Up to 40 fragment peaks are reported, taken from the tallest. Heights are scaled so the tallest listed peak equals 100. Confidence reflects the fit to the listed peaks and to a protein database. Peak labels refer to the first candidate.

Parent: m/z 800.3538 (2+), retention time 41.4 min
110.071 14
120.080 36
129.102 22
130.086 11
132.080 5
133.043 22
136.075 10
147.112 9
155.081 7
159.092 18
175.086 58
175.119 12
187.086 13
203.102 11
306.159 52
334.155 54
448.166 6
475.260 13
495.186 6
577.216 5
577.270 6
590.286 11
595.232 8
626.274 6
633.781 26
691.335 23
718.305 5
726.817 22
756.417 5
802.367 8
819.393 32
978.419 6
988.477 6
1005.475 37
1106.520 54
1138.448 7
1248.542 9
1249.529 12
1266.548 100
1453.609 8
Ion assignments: y1 +K (147.112), y4 +RGD (475.260), y5 +D (590.286), y6 +T (691.335), y7 +Q (819.393), y8 +W (1005.475), y9 +T (1106.520), y10 +C(cam) (1266.548), y10++ (633.781), y11++ +W (726.817), b2 +FW (334.155), b4 +C(cam)T (595.232), y1-H2O (129.102), y1-NH3 (130.086), y7-NH3 (802.367), y10-H2O (1248.542), y10-NH3 (1249.529), b4-H2O (577.216), a2 (306.159), int(WC(cam)T) (448.166), Imm-F (120.080), Imm-C(cam) (133.043), Imm-W (159.092)
Best candidate: FWC(cam)TWQTDRGDK
Chance of being right: 0.99
Alternatives: nothing close
Chemical formula: C71H98N20O21S | Calculated monoisotopic mass: 1598.6936 Da | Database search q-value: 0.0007 | Neutral mass: 1598.693 Da | Stretches of unproven order: R9-D11

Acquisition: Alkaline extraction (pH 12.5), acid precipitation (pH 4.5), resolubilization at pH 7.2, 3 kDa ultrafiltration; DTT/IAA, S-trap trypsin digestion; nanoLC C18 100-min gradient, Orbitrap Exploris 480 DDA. Conditions of this sample: organism: Brassica napus; material: rapeseed protein isolate; extract: alkaline extraction, acid precipitation, soluble at pH 7.2, ultrafiltration 3 kDa. Protease: trypsin. For these measurements the instrument was Orbitrap Exploris 480 and fragmentation was done by HCD.